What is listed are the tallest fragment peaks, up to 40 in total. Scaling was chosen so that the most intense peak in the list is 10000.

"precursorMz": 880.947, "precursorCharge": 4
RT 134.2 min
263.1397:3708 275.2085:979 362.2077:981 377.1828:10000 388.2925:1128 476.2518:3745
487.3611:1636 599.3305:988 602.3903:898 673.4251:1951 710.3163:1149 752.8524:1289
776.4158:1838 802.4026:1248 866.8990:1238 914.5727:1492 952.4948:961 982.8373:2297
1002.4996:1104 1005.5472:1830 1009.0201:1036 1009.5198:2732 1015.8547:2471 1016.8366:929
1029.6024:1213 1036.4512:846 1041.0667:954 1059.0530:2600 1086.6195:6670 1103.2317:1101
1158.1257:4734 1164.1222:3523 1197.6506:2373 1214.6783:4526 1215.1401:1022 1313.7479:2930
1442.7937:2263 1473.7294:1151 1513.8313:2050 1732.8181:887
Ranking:
  NVYVVGDC(+57.02)ADLPHAPSAQLAEVQGDQIADVLKK - almost certain, 99%
Modified residues: carbamidomethylation on C8; Theoretical neutral mass: 3519.7668 Da; Bond coverage: 19 of 32; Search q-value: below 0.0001; Observed mass: 3519.759 Da
Fragment assignments:
mz,ion
275.21,y2 +KK
388.29,y3 +L
487.36,y4 +V
602.39,y5 +D
673.43,y6 +A
914.57,y8 +QI
1029.60,y9 +D
1086.62,y10 +G
1214.68,y11 +Q
1313.75,y12 +V
1442.79,y13 +E
1513.83,y14 +A
1005.55,y19++
1041.07,y20++ +A
1158.13,y22++ +PH
1473.73,y28++
982.84,y28+++
1015.85,y29+++ +V
1103.23,y31+++ +YV
377.18,b3 +NVY
476.25,b4 +V
1197.65,y11-NH3
599.33,y11-NH3++
263.14,int(VY)
362.21,int(VYV)

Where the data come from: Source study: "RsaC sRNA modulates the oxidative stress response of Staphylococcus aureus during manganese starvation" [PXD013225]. The analysed material came from Staphylococcus aureus. Sample conditions: material: cytoplasmic proteins; method: label-free nanoLC-MS/MS. Proteolytic enzyme: trypsin.